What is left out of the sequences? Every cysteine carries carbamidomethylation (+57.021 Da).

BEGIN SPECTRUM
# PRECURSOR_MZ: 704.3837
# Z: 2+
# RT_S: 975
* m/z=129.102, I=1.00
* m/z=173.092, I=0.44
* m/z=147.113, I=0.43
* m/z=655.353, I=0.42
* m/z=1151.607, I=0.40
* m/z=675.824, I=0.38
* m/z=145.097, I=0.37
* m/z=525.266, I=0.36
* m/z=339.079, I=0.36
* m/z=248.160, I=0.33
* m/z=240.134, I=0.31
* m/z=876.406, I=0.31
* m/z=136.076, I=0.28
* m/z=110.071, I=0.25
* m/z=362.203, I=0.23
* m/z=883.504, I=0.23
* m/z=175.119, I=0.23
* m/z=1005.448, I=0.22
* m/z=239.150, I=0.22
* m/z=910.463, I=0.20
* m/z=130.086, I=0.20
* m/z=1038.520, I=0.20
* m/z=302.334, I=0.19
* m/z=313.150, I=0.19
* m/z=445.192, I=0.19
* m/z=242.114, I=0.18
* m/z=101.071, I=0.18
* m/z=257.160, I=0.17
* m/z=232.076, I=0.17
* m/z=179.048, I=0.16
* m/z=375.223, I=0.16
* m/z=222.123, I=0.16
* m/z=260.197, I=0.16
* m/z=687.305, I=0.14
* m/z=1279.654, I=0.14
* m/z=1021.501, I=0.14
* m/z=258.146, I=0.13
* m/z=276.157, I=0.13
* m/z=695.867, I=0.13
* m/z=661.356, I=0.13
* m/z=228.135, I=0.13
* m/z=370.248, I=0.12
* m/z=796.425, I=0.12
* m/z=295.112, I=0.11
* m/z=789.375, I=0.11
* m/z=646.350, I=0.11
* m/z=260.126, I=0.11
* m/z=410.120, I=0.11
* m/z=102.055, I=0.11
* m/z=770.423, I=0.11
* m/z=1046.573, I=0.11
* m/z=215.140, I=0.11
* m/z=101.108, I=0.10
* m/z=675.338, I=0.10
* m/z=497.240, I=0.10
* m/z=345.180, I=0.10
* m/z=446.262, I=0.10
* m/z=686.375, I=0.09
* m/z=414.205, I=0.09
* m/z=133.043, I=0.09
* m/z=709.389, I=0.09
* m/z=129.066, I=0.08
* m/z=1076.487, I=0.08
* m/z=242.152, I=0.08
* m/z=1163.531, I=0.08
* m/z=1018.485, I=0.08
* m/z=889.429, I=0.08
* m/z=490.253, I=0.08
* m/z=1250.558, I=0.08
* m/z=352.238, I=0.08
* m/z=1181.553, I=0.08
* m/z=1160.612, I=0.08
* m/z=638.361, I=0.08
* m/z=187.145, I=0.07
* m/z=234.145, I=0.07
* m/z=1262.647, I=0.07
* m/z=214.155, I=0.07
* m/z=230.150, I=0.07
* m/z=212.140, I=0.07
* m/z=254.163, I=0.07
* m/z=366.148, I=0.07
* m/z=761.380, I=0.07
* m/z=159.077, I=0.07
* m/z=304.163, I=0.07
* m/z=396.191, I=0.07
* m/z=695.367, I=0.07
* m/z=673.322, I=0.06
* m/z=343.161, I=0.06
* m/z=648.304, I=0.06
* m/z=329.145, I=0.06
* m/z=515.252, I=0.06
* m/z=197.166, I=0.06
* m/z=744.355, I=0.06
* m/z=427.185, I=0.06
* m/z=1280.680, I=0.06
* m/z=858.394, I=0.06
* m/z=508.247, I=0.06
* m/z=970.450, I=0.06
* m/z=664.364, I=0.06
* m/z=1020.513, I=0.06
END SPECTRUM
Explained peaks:
147.113: y1
248.160: y2
362.203: y3
525.266: y4
638.361: y5
709.389: y6
796.425: y7
910.463: y8
1038.520: y9
1151.607: y10
1279.654: y11
257.160: b2
370.248: b3
770.423: b7
883.504: b8
1046.573: b9
1160.612: b10
129.102: y1-H2O
130.086: y1-NH3
230.150: y2-H2O
345.180: y3-NH3
508.247: y4-NH3
1020.513: y9-H2O
1021.501: y9-NH3
1262.647: y11-NH3
239.150: b2-H2O
240.134: b2-NH3
352.238: b3-H2O
101.108: a1
695.367: p-H2O++
695.867: p-NH3++
101.071: immonium Q
136.076: immonium Y
Putative peptide: KQIQNSAIYNTK
Estimated confidence: almost certain
Alternatives: none
Monoisotopic mass: 1406.7518 Da
Precursor error: +0.8 ppm
Protein match: Kinesin-like protein (QR46_0535, A0A132NZD8)
Residues: 940-951
Measured neutral mass: 1406.753 Da
Stretches of unproven order: none

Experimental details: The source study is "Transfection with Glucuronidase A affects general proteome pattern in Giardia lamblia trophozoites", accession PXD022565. Sample organism: Giardia duodenalis assemblage B. Sample conditions: strain: WBC6; material: trophozoites; genotype: wild type (untransfected); medium: modified TYI-S-33. Digestion enzyme: trypsin. The instrument in this experiment was Q Exactive HF; ions were fragmented by HCD.